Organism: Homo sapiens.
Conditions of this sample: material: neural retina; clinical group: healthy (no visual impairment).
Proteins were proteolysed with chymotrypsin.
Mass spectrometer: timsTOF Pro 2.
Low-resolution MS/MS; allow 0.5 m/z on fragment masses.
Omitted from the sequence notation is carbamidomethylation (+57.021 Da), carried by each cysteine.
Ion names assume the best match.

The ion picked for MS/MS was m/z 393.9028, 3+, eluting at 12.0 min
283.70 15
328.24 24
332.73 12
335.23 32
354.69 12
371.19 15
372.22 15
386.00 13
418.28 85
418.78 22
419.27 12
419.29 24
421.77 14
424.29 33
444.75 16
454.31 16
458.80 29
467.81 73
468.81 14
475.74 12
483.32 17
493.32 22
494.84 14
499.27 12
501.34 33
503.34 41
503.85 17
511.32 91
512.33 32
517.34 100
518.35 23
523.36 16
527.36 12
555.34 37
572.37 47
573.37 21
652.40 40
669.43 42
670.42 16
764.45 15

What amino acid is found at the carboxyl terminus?
Glutamine (Q).

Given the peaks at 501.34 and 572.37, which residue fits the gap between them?
Here the gap is 71.03, a match for alanine (A) with its residue mass of 71.04.

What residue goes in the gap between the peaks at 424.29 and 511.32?
With a residue mass of 87.03, serine (S) matches the gap of 87.03.

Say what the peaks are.
501.34 → y4
572.37 → y5
669.43 → y6
335.23 → y6^2
424.29 → b4
511.32 → b5
418.28 → b8^2
467.81 → b9^2
517.34 → b10^2
328.24 → y3-17
483.32 → y4-18
493.32 → b5-18
458.80 → b9-18^2
512.33 → b5+i
573.37 → y5+i
670.42 → y6+i

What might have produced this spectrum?
LRPGSPARVVQ (prob. 0.99)

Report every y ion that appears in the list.
y4, y5 and y6.

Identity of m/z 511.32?
That's b5 at m/z 511.32, in other words the first 5 residues (LRPGS), charge 1+.